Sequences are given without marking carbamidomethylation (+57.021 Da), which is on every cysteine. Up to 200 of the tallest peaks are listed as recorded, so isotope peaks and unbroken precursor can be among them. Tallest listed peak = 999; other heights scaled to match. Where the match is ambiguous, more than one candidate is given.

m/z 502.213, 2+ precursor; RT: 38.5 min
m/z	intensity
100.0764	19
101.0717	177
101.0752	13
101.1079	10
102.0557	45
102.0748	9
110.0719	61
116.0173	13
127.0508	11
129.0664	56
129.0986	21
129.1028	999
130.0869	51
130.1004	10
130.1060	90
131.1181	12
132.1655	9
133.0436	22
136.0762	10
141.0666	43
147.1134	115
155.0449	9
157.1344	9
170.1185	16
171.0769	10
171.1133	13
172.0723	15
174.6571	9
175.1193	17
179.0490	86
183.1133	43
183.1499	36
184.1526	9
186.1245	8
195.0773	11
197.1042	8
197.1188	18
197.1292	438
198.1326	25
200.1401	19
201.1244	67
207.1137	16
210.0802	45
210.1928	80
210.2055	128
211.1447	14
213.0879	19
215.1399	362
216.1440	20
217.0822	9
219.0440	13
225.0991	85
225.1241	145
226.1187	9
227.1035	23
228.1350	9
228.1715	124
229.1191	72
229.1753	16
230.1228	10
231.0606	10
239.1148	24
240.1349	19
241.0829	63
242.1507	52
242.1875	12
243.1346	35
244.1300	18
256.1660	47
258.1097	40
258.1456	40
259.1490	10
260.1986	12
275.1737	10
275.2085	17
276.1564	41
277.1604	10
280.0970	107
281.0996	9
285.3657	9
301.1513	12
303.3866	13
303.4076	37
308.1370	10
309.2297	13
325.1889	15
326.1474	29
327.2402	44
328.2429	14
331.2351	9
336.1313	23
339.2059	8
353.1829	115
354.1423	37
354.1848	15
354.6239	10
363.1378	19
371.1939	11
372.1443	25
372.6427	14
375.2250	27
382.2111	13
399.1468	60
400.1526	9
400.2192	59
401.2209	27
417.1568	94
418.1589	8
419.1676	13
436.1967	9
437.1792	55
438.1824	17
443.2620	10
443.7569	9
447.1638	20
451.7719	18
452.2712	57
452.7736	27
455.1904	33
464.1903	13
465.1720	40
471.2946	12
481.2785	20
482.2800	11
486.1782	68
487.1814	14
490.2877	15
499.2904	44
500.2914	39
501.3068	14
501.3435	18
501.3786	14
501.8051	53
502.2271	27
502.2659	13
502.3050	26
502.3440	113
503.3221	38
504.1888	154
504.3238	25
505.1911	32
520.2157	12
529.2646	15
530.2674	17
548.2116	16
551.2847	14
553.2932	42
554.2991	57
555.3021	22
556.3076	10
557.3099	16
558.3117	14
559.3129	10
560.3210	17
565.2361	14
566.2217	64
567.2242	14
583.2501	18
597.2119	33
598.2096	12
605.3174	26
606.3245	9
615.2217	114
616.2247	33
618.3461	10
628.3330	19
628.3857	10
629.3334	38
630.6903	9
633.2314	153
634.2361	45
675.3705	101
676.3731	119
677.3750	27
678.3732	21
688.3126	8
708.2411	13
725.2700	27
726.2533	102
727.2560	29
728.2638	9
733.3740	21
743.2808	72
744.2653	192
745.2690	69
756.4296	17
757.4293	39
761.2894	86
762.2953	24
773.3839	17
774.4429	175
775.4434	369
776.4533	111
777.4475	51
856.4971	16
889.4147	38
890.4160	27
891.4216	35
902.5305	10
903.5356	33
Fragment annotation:
179.0490	y1 +C
280.0970	y2 +T
417.1568	y3 +H
504.1888	y4 +S
633.2314	y5 +E
761.2894	y6 +Q
243.1346	b2 +EL
371.1939	b3 +Q
399.1468	y3-H2O
486.1782	y4-H2O
615.2217	y5-H2O
743.2808	y6-H2O
744.2653	y6-NH3
372.1443	y6-H2O++
225.1241	b2-H2O
353.1829	b3-H2O
102.0557	a1
215.1399	a2
308.1370	int. SHT-H2O
326.1474	int. SHT
336.1313	int. ESH-H2O
354.1423	int. ESH
455.1904	int. ESHT
101.0717	imm(Q)
110.0719	imm(H)
133.0436	imm(C(cam))
216.1440	a2 iso1
281.0996	y2 iso1
354.1848	b3-H2O iso1
372.6427	y6-H2O++ iso1
400.1526	y3-H2O iso1
418.1589	y3 iso1
487.1814	y4-H2O iso1
505.1911	y4 iso1
616.2247	y5-H2O iso1
634.2361	y5 iso1
745.2690	y6-NH3 iso1
762.2953	y6 iso1
Plausible peptides:
- ELQESHTC (confident, 99%)
PTMs: only the fixed ones; Elemental formula: C39H62N12O17S; Calculated monoisotopic mass: 1002.4077 Da; Bonds covered: 6 of 7; Neutral mass: 1002.411 Da; Cleavage: one end was not made by the enzyme; Order taken from the database: E1-L2

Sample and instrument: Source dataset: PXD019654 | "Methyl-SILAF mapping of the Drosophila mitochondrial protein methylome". The sample originates from Drosophila melanogaster. Digest: trypsin. Spectra were acquired by HCD fragmentation.